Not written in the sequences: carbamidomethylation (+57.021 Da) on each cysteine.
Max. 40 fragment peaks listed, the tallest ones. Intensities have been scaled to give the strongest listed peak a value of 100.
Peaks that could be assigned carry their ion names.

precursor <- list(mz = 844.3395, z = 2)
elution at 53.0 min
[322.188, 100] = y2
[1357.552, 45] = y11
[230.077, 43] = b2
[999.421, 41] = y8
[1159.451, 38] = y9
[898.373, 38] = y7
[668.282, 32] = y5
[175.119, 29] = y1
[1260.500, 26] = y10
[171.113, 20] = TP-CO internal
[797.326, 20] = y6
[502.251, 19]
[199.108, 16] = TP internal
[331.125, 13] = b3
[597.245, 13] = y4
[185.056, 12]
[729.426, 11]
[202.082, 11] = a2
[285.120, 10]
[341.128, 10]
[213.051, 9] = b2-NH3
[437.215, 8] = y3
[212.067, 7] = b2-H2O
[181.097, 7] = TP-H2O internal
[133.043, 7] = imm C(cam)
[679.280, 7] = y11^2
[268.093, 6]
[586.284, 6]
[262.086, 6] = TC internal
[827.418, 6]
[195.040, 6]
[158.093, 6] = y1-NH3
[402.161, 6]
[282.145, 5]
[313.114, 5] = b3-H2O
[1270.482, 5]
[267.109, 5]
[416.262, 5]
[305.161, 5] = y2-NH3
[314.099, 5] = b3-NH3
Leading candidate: DNTPTCTTEACDFR
Probability correct: 0.99
Lower-ranked matches: none
Chemical formula: C66H102N20O28S2 | Calculated monoisotopic mass: 1686.6614 Da | Mass error: +1.8 ppm | Precursor neutral mass: 1686.664 Da | Stretches of unproven order: D1-N2

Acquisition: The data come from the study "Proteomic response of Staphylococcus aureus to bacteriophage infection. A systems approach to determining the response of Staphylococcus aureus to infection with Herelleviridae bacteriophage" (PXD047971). The sample was sourced from Staphylococcus aureus. Sample details: strain: SA191REV (sequence type 239); material: cells; medium: LB. The protease here was trypsin. Source instrument: Q Exactive HF.